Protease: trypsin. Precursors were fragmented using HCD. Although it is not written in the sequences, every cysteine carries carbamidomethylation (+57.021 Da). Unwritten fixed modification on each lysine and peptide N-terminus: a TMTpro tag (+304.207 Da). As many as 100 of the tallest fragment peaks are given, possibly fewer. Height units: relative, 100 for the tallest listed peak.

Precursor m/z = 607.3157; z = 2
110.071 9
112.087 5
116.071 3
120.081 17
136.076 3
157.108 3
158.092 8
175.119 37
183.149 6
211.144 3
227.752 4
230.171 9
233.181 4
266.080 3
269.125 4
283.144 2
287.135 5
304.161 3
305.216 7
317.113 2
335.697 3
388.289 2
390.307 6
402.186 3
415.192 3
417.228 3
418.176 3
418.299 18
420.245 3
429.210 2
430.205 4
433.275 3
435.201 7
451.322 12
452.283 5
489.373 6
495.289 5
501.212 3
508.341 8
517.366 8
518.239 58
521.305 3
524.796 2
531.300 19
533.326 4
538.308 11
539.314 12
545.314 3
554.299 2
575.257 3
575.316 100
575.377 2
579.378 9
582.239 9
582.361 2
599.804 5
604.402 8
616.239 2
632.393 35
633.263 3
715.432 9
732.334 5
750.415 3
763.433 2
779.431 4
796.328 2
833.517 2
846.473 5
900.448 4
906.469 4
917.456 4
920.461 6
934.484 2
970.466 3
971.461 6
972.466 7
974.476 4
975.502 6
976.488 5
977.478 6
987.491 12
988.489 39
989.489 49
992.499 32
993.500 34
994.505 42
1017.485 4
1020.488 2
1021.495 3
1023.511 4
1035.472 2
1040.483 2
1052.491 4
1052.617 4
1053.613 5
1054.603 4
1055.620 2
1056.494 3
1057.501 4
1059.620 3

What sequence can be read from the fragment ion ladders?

In neutral form, the 2+ precursor at m/z 607.3157 has a mass of 1212.617 Da.

Starting from water plus a proton (19.018), the y series reads from the C-terminus:
y1 175.119: +156.101 = R
y2 304.161: +129.042 = E
y3 435.201: +131.040 = M
y4 582.239: +147.038 = M(+15.99)
y6 796.328: +214.089 = tentatively D + V, order unknown
Remaining mass between the last y ion and MH+: 417.30 = L/I with the terminal +304.21

b ions: N-terminus first, starting mass one proton (1.007):
b1 418.299: +417.292 = L/I with the terminal +304.21
b2 517.366: +99.067 = V
b3 632.393: +115.027 = D
b4 779.431: +147.038 = M(+15.99)
Between the last b ion and the whole peptide (MH+ - H2O): 416.18 = a stretch that the mass alone does not identify

Match: LVDM[Oxidation]MER, calculated mass 1212.617 Da. The ladders do not distinguish L from I.

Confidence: very high
Explained peaks: y1 at 175.119; y2 at 304.161; y3 at 435.201; y4 at 582.239; y6 at 796.328; b1 at 418.299; b2 at 517.366; b3 at 632.393; b4 at 779.431; y1-H2O at 157.108; y1-NH3 at 158.092; y2-NH3 at 287.135; y3-NH3 at 418.176; y4-CH4SO at 518.239; y5-CH4SO at 633.263; y6-CH4SO at 732.334; b4-CH4SO at 715.432; b5-CH4SO at 846.473; b6-H2O at 1021.495; a1 at 390.307; a2 at 489.373; a3 at 604.402; prec-CH4SO(2+) at 575.316; R-NH3 immonium at 112.087; cleaved tag at 305.216